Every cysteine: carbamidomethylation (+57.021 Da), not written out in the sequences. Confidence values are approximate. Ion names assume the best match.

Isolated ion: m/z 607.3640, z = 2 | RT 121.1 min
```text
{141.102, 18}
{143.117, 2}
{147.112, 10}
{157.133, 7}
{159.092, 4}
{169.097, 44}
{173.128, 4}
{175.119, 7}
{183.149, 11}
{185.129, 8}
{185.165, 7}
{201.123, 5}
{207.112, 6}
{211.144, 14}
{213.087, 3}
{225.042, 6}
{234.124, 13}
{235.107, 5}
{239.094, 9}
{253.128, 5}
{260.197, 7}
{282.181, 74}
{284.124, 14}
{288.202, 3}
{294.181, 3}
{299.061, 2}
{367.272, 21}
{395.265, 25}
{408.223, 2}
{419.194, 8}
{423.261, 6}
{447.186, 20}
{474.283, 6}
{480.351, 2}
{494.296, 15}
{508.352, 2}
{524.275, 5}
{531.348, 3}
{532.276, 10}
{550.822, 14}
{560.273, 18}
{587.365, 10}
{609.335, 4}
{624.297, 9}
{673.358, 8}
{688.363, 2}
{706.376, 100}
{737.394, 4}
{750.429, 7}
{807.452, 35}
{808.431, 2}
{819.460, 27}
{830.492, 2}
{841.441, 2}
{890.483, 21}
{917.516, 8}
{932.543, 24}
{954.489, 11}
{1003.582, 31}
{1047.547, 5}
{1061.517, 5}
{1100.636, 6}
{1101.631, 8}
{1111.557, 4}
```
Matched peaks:
141.102: internal PA-CO
147.112: y1
157.133: internal AL-CO
169.097: internal PA
183.149: a2
185.129: internal AL
207.112: internal AY-CO
211.144: b2
213.087: internal PD
235.107: internal AY
260.197: y2
282.181: b3
284.124: internal PDA
367.272: a4
395.265: b4
423.261: y3
447.186: internal PDAY
480.351: a5
494.296: y4
508.352: b5
550.822: y10++
560.273: internal PDAYI
688.363: y6-H2O
706.376: y6
819.460: y7
932.543: y8
1003.582: y9
1100.636: y10
1101.631: y10 iso1
Best candidate: IPALIPDAYIK (99%)
Modifications: none | Molecular formula: C59H96N12O15 | Precursor error: +1.3 ppm | Explained intensity: 69% | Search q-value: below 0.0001 | Stretches of unproven order: P6-D7
Likely also present: NFM[Oxidation]GYLWIR, 2+, precursor 608.30. Ions: y1 175.119, y2 288.202, y3 474.283, y4 587.365, y5 750.429, y6 807.452, y7 954.489

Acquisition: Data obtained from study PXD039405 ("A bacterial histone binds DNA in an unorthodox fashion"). Recorded for this sample: organism: Bdellovibrio bacteriovorus; material: cells; extract: whole cell extract; method: Q Exactive, HCD, 120 min gradient. Digestion protease: trypsin. Precursors were fragmented using HCD.